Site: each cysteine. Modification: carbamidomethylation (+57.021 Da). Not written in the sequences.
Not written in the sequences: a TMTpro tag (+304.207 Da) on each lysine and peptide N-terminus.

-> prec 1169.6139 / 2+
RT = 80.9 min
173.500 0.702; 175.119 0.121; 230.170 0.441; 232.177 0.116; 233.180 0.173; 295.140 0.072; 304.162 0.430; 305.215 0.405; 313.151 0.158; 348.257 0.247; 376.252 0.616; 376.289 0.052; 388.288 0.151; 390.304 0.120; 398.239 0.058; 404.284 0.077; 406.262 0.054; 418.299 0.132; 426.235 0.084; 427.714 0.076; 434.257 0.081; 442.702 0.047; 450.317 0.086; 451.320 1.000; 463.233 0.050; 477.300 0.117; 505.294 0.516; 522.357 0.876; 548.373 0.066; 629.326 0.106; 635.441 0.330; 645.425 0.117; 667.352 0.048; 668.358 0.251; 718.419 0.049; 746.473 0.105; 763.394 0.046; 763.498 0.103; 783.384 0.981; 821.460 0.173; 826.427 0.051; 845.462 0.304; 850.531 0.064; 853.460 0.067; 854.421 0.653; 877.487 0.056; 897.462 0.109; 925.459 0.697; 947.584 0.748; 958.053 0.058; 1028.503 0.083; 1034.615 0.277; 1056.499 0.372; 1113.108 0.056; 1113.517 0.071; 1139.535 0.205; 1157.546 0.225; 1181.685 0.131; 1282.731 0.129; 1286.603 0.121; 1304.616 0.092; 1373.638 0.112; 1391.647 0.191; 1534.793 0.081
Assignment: AEYDAAMTFSPSQIAK
Confidence: 99%
Precursor mass error: -1.7 ppm
Bonds covered: 15 of 15
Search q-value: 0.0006
Source protein: Arylsulfatase A (Arsa, F7FF93)
Measured neutral mass: 2337.213 Da
Peak identities: int. PSQ-H2O = 295.14, whole tag = 305.22, int. PSQ = 313.15, a(1) = 348.26, b(1) = 376.25, int. PSQI = 426.24, y(1) = 451.32, a(2) = 477.30, b(2) = 505.29, y(2) = 522.36, y(3) = 635.44, b(3) = 668.36, y(4)-NH3 = 746.47, y(4) = 763.50, b(4) = 783.38, a(5) = 826.43, y(5) = 850.53, b(5) = 854.42, a(6) = 897.46, b(6) = 925.46, y(6) = 947.58, a(7) = 1028.50, y(7) = 1034.62, b(7) = 1056.50, b(8)-H2O = 1139.54, b(8) = 1157.55, y(8) = 1181.69, y(9) = 1282.73, b(9)-H2O = 1286.60, b(9) = 1304.62, b(10)-H2O = 1373.64, b(10) = 1391.65

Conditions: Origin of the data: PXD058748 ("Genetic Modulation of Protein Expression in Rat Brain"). Taxonomy: Rattus norvegicus. Conditions of this sample: material: whole brain. Proteins were digested with trypsin. MS/MS on Orbitrap Fusion, fragmentation by HCD.